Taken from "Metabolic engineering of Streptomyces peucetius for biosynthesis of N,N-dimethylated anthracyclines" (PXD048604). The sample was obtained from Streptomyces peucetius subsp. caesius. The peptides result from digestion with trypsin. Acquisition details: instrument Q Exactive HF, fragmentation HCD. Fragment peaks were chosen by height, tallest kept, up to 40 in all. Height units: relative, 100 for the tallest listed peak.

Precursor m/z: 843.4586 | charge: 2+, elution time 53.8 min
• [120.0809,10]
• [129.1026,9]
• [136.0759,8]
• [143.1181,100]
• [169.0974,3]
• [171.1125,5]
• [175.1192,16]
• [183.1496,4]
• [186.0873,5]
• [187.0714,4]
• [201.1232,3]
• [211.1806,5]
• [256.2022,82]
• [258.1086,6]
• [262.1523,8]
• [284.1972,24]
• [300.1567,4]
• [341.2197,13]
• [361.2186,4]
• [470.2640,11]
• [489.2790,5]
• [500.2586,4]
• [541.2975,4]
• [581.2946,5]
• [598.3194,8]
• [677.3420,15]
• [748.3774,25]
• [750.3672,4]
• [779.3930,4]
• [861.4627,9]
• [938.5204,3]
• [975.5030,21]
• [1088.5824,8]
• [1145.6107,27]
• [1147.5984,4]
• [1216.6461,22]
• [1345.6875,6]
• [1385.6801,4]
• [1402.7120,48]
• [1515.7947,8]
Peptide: [Carbamidomethyl]-ILGEAGLNIAGMQVSR
Confidence: moderate, 75%
Observed mass: 1684.903 Da
Marked peaks: 143.1181 -> a1; 171.1125 -> b1; 175.1192 -> y1; 187.0714 -> int. GE; 256.2022 -> a2; 258.1086 -> int. GEA; 262.1523 -> y2; 284.1972 -> b2; 300.1567 -> int. LGE; 341.2197 -> b3; 361.2186 -> y3; 470.2640 -> b4; 489.2790 -> y4; 541.2975 -> b5; 598.3194 -> b6; 677.3420 -> y6; 748.3774 -> y7; 861.4627 -> y8; 975.5030 -> y9; 1088.5824 -> y10; 1145.6107 -> y11; 1216.6461 -> y12; 1345.6875 -> y13; 1385.6801 -> y14-NH3; 1402.7120 -> y14; 1515.7947 -> y15